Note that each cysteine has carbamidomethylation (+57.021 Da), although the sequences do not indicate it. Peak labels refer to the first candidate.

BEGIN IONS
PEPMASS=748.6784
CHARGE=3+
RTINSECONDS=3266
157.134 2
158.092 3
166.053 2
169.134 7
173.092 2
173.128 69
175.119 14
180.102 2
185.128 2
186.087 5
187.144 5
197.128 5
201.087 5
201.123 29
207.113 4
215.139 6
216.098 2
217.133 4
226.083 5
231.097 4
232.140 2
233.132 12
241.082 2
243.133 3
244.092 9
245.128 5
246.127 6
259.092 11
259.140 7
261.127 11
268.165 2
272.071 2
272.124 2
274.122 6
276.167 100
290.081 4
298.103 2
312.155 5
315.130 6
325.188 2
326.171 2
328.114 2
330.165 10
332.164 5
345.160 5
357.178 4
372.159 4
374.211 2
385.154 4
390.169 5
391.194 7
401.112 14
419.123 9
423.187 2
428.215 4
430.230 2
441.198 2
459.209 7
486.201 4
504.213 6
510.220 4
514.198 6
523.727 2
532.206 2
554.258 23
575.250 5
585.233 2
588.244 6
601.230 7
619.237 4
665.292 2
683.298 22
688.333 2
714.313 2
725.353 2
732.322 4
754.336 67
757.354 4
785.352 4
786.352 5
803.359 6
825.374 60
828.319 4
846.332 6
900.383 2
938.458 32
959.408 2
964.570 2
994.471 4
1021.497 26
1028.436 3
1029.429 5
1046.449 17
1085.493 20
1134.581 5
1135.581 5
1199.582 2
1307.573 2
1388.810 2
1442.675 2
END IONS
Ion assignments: 157.13 -> LA-CO internal; 158.09 -> y1-NH3; 173.09 -> AE-CO internal; 173.13 -> a2; 175.12 -> y1; 185.13 -> LA internal; 186.09 -> AN internal; 201.09 -> AE internal; 201.12 -> b2; 215.14 -> IE-CO internal; 216.10 -> NE-CO internal; 226.08 -> NE-H2O internal; 231.10 -> EE-CO internal; 233.13 -> IM[Oxidation]-CO internal; 241.08 -> EE-H2O internal; 243.13 -> IE internal; 244.09 -> NE internal; 246.13 -> CL-CO internal; 259.09 -> EE internal; 259.14 -> y2-NH3; 261.13 -> IM[Oxidation] internal; 272.07 -> EC-H2O internal; 272.12 -> AAE internal; 274.12 -> CL internal; 276.17 -> y2; 290.08 -> EC internal; 312.16 -> b3-H2O; 315.13 -> ANE internal; 330.17 -> b3; 332.16 -> M[Oxidation]LA internal; 345.16 -> CLA internal; 357.18 -> NEI internal; 372.16 -> EIM[Oxidation]-H2O internal; 374.21 -> IM[Oxidation]L internal; 390.17 -> EIM[Oxidation] internal; 391.19 -> y3; 401.11 -> EEC-H2O internal; 419.12 -> EEC internal; 428.22 -> LANE internal; 441.20 -> b4-H2O; 459.21 -> b4; 504.21 -> NEIM[Oxidation] internal; 532.21 -> IEEC internal; 554.26 -> y4; 601.23 -> b5-H2O; 619.24 -> b5; 665.29 -> y5-H2O; 683.30 -> y5; 714.31 -> b6-H2O; 732.32 -> b6; 754.34 -> y6; 785.35 -> b7-H2O; 803.36 -> b7; 825.37 -> y7; 900.38 -> b8-NH3; 938.46 -> y8; 1021.50 -> y9-CH4SO; 1028.44 -> b9-H2O; 1029.43 -> b9-NH3; 1046.45 -> b9; 1085.49 -> y9; 1134.58 -> y10-CH4SO; 1135.58 -> y10-CH4SO isotope
Best match: SIEECLANEIM[Oxidation]LAAEYDTR - 0.99
Intensity explained: 86%
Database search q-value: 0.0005
Source protein: Small ribosomal subunit protein uS7 (rps7, O27130)
Protein positions: 150-168
Taxon: Methanothermobacter thermautotrophicus
Measured neutral mass: 2243.013 Da
Residues whose order the peaks leave open: S1-I2, N8-E9

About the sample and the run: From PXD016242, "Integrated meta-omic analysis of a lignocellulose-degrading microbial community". Recorded for this sample: organism: SEM1b microbial consortium (Ruminiclostridium thermocellum, Coprothermobacter proteolyticus, Methanothermobacter thermautotrophicus and others); material: cells from culture; medium: spruce cellulose medium; time: 13 h. The proteins had been digested by trypsin. Measured on Q Exactive (HCD).